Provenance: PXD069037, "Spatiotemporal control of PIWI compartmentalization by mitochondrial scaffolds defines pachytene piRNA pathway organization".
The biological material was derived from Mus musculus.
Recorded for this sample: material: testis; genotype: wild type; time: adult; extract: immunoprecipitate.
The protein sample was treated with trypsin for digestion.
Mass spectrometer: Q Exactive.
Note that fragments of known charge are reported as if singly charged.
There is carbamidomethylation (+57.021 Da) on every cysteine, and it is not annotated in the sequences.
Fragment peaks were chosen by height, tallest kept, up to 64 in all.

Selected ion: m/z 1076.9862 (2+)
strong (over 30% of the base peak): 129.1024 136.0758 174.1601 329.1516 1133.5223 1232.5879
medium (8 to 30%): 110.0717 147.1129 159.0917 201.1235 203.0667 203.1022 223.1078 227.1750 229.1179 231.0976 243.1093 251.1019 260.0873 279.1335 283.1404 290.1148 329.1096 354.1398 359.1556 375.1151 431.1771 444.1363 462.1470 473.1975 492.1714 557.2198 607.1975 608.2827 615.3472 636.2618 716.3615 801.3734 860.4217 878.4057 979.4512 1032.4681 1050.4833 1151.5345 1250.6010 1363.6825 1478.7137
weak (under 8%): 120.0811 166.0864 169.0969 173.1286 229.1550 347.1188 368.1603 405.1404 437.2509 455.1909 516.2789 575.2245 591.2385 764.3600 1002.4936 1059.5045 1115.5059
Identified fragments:
imm F	120.08
imm Y	136.08
y1	166.09
internal TV-CO	173.13
internal TV	201.12
internal DS	203.07
a2	203.10
internal SY-CO	223.11
internal LD	229.12
b2	231.10
internal QN	243.11
internal SY	251.10
internal SDG	260.09
y2	329.15
internal SDGS	347.12
b3	359.16
internal DSDG	375.12
internal LDSD	431.18
b4-H2O	455.19
b4	473.20
b5	636.26
b6	764.36
b7	878.41
b8	979.45
b9-H2O	1032.47
b9	1050.48
b10-H2O	1133.52
b10	1151.53
b11-H2O	1232.59
b11	1250.60
b12	1363.68
b13	1478.71
Best hit: TEQNYKNTATVLDSDGSYF, secure, 99%
Formula: C93H137N23O36
Calculated monoisotopic mass: 2151.9597 Da
Mass error: -0.8 ppm
Matched intensity: 58%
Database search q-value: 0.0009
Peptide ends: one end was not made by the enzyme